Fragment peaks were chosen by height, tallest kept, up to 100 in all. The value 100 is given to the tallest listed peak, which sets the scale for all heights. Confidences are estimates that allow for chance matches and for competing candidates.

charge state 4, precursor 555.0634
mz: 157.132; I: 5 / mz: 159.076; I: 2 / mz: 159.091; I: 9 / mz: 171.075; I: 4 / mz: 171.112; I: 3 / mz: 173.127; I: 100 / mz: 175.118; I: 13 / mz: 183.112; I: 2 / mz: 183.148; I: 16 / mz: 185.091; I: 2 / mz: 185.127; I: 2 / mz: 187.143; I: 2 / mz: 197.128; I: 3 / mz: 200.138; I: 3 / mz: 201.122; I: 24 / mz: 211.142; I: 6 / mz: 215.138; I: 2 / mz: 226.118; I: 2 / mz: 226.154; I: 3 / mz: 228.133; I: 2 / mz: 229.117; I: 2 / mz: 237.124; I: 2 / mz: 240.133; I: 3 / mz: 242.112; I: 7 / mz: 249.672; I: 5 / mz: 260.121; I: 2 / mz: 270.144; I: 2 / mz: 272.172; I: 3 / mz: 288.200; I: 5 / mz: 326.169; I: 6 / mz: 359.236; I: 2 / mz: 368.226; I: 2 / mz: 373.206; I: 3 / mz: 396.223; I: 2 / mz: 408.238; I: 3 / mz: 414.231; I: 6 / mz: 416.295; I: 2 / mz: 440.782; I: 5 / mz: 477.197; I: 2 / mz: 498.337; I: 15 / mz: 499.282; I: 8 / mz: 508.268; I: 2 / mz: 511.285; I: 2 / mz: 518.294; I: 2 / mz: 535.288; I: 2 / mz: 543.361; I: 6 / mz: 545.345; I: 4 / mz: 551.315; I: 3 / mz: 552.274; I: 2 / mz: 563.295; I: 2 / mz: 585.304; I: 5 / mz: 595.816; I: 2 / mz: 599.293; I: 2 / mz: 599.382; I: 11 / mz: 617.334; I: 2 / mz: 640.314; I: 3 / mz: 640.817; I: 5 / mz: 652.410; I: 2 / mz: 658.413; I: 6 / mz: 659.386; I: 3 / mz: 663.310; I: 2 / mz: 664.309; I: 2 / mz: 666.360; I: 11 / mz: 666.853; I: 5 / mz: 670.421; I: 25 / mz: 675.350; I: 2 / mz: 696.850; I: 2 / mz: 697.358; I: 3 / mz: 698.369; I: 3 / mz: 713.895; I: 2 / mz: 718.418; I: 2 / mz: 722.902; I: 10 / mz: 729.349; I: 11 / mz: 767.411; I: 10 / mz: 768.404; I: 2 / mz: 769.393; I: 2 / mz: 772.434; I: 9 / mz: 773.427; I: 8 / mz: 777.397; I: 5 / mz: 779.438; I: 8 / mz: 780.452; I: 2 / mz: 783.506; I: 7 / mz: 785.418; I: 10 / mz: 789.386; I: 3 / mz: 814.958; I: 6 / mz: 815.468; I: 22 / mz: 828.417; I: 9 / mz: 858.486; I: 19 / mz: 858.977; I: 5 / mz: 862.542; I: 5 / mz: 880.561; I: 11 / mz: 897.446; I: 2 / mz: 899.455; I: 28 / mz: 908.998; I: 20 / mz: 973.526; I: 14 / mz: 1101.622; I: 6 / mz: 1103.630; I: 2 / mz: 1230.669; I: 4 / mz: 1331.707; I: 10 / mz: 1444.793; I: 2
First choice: SISLTSALLTEKDAELEKLR
Conf.: tentative, 50%
Next best: SISITSALLTEKDAELEKLR (tentative, 50%)
Fragment annotation for the first candidate: 157.132 = internal AL-CO | 159.076 = internal SA | 173.127 = a2 | 175.118 = y1 | 183.112 = b2-H2O | 185.127 = internal AL | 187.143 = internal LT-CO | 197.128 = internal LT-H2O | 200.138 = y3-NH3++ | 201.122 = b2 | 215.138 = internal LT | 242.112 = internal TSA-H2O | 260.121 = internal TSA | 270.144 = b3-H2O | 288.200 = y2 | 373.206 = internal LTSA | 416.295 = y3 | 545.345 = y4 | 551.315 = y9++ | 658.413 = y5 | 666.360 = y11++ | 713.895 = y12-H2O++ | 722.902 = y12++ | 773.427 = b8 | 779.438 = y13++ | 814.958 = y14++ | 858.486 = y15++ | 908.998 = y16++ | 973.526 = y8 | 1101.622 = y9 | 1230.669 = y10 | 1331.707 = y11 | 1444.793 = y12

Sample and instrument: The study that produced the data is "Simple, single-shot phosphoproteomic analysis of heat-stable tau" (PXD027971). The study's record names Macaca mulatta and Rattus norvegicus. Sample conditions: material: dorsolateral prefrontal cortex; time: 25.3 years of age; age group: aged; extract: heat-stable fraction, total lysate (unenriched). The proteins had been digested by trypsin. These spectra were measured on Q Exactive.